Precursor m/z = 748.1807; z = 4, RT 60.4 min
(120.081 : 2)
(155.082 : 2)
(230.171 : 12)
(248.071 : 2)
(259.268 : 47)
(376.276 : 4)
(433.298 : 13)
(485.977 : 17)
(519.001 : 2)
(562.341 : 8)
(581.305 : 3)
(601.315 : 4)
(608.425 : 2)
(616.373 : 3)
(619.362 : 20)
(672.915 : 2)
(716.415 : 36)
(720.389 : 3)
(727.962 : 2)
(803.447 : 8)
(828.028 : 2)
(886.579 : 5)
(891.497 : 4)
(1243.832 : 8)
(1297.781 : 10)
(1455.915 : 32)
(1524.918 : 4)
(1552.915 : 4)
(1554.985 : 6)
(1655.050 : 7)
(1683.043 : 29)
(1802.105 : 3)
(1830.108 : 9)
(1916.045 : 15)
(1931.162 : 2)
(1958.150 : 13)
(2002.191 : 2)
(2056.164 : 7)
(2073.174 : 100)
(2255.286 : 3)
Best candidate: [+229.1629]-GK[+229.1629]LEK[+229.1629]PDVQFEDISPGEGK[+229.1629]
Estimated probability: 99%
Also possible: none in contention
Modifications: a TMT 6/10/11-plex tag on the N-terminus, a TMT 6/10/11-plex tag on K2, a TMT 6/10/11-plex tag on K5 and a TMT 6/10/11-plex tag on K19
Precursor error: -0.2 ppm
Organism: Bacillus subtilis
Neutral mass: 2988.694 Da
Identified fragments:
120.081 → immonium F
155.082 → PG internal
230.171 → cleaved tag
376.276 → y1
433.298 → y2
485.977 → b7+++
519.001 → b8+++
562.341 → y3
619.362 → y4
716.415 → y5
803.447 → y6
886.579 → b4
1243.832 → b5
1455.915 → b7
1554.985 → b8
1655.050 → a9
1683.043 → b9
1830.108 → b10
2056.164 → b12-H2O

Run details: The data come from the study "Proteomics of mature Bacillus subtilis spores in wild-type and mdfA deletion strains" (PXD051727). Organism of origin: Bacillus subtilis PY79. enzyme=trypsin. The experiment used Orbitrap Fusion as its mass spectrometer.